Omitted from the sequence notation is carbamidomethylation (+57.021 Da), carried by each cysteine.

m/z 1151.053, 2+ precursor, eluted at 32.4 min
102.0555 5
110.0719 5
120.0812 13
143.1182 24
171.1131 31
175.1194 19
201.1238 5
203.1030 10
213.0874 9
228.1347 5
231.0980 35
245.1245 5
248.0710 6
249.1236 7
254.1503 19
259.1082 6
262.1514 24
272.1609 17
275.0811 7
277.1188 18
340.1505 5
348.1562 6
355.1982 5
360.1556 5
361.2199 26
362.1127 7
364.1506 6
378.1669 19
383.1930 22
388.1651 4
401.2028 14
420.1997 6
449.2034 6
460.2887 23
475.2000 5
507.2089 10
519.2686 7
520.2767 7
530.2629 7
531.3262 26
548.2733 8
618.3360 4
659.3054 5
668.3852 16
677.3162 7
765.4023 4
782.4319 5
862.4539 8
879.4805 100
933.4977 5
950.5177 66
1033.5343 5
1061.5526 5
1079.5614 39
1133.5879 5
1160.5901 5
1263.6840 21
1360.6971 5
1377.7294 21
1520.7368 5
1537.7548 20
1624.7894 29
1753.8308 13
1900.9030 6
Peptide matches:
1. AVTEFESCNLAEAPNHAVVSR (confidence 99%)
PTMs: only the fixed ones; Elemental formula: C97H153N29O34S; Calculated mass: 2300.0855 Da; Share of listed intensity explained: 96%; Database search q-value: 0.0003; Precursor neutral mass: 2300.091 Da
Labelled peaks:
- 102.0555: immonium E
- 110.0719: immonium H
- 120.0812: immonium F
- 143.1182: a2
- 171.1131: b2
- 175.1194: y1
- 201.1238: VT internal
- 203.1030: TE-CO internal
- 213.0874: TE-H2O internal
- 228.1347: NL internal
- 231.0980: TE internal
- 245.1245: y2-NH3
- 248.0710: SC internal
- 249.1236: EF-CO internal
- 254.1503: b3-H2O
- 259.1082: EF-H2O internal
- 262.1514: y2
- 272.1609: b3
- 275.0811: CN internal
- 277.1188: EF internal
- 360.1556: TEF-H2O internal
- 361.2199: y3
- 362.1127: SCN internal
- 364.1506: FES internal
- 378.1669: TEF internal
- 383.1930: b4-H2O
- 388.1651: CNL internal
- 401.2028: b4
- 420.1997: APNH internal
- 460.2887: y4
- 475.2000: SCNL internal
- 507.2089: TEFE internal
- 519.2686: PNHAV internal
- 520.2767: a5
- 530.2629: b5-H2O
- 531.3262: y5
- 548.2733: b5
- 618.3360: PNHAVV internal
- 659.3054: b6-H2O
- 668.3852: y6
- 677.3162: b6
- 765.4023: y7-NH3
- 782.4319: y7
- 862.4539: y8-NH3
- 879.4805: y8
- 933.4977: y9-NH3
- 950.5177: y9
- 1061.5526: y10-H2O
- 1079.5614: y10
- 1263.6840: y12
- 1360.6971: y13-NH3
- 1377.7294: y13
- 1520.7368: y14-NH3
- 1537.7548: y14
- 1624.7894: y15
- 1753.8308: y16
- 1900.9030: y17

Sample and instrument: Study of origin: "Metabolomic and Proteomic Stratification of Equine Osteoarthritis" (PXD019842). Species of origin: Equus caballus. The sample: material: synovial fluid; extract: native (no depletion). Enzyme: trypsin. Mass spectrometer: Q Exactive.